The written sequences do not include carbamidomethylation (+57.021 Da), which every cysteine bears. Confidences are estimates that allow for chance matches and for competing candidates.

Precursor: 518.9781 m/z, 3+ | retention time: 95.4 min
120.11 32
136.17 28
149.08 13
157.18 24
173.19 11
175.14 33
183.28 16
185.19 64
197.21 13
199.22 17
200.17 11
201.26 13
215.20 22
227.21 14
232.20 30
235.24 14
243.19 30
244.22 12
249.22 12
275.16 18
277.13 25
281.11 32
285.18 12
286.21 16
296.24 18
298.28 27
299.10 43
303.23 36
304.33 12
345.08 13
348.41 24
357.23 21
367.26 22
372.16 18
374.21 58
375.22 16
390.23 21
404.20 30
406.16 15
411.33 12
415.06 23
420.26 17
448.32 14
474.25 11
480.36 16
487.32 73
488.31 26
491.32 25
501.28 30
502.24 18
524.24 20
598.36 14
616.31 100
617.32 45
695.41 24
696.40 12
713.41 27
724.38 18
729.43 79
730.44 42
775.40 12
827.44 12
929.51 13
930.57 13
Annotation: 175.14 -> y1 +R, 303.23 -> y2 +Q, 374.21 -> y3 +A, 487.32 -> y4 +L, 616.31 -> y5 +E, 729.43 -> y6 +L, 929.51 -> y8 +SL, 185.19 -> b2 +IA, 298.28 -> b3 +L, 411.33 -> b4 +L, 713.41 -> b7 +SQS, 285.18 -> y2-H2O, 286.21 -> y2-NH3, 480.36 -> b5-H2O, 695.41 -> b7-H2O, 348.41 -> b7-H2O 2+, 157.18 -> a2, 357.23 -> b7 2+ or y3-NH3, 598.36 -> y5-H2O or a6, 375.22 -> y3 isotope, 488.31 -> y4 isotope, 617.32 -> y5 isotope, 696.40 -> b7-H2O isotope, 730.44 -> y6 isotope
Interpretation: IALLSQSLLELAQR (confidence 99%)
Formula: C69H123N19O21
Calculated monoisotopic mass: 1553.9141 Da
Error: -1.0 ppm
Intensity explained: 51%
Bonds covered: 11 of 13
Neutral mass: 1553.912 Da
Residues whose order the peaks leave open: I1-A2, S5-Q6

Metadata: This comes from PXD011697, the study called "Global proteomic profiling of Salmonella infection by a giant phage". Sample: Salmonella phage SPN3US. Sample details: material: cells; medium: M9CA medium with glucose. Proteins were proteolysed with trypsin. Recorded on Orbitrap Fusion Lumos. Fragment masses are of low resolution, good to about 0.5 m/z.